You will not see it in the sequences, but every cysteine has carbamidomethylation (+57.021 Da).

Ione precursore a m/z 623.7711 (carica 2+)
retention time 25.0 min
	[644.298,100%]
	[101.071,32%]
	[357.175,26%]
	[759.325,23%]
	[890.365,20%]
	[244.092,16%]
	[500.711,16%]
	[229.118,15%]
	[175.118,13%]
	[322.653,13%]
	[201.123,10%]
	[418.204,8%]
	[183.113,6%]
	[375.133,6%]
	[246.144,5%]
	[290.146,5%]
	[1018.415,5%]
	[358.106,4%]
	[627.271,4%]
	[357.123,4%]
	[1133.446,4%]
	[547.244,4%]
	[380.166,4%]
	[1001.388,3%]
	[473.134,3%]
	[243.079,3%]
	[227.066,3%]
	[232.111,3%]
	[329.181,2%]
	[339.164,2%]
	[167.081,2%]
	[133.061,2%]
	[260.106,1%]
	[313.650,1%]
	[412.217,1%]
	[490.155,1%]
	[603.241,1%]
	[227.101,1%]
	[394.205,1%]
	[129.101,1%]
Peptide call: LDQMDPEQDR (confidence 0.99)
Elemental formula: C49H79N15O21S; Bonds covered: 9 of 9; Protein: DNA replication licensing factor MCM3 (MCM3, P25205); Location: 486-495; Measured neutral mass: 1245.528 Da
Peak annotations: 101.071 [Imm-Q], 175.118 [y1], 201.123 [a2], 227.101 [internal PE], 229.118 [b2], 232.111 [internal QM-CO], 244.092 [internal DQ], 260.106 [internal QM], 290.146 [y2], 313.650 [y5-H2O^2+], 322.653 [y5^2+], 329.181 [a3], 339.164 [b3-H2O], 357.175 [b3], 375.133 [internal DQM], 380.166 [y6^2+], 418.204 [y3], 490.155 [internal DQMD], 500.711 [y8-H2O^2+], 547.244 [y4], 603.241 [b5], 627.271 [y5-NH3], 644.298 [y5], 759.325 [y6], 890.365 [y7], 1001.388 [y8-NH3], 1018.415 [y8], 1133.446 [y9]

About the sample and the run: The sample was prepared from Homo sapiens. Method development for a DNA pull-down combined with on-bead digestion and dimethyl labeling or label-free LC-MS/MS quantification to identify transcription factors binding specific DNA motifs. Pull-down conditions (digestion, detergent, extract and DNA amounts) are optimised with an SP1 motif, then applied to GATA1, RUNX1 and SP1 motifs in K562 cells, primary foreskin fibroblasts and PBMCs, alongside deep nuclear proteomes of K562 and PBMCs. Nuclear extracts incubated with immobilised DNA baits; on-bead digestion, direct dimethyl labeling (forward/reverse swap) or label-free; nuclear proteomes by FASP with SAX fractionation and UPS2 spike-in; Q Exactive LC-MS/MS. The sample: strain: K562; treatment: none (nuclear proteome); extract: nuclear extract, FASP digest; method: label-free, SAX fractionation; fraction: SAX pH 6. Acquired with HCD fragmentation.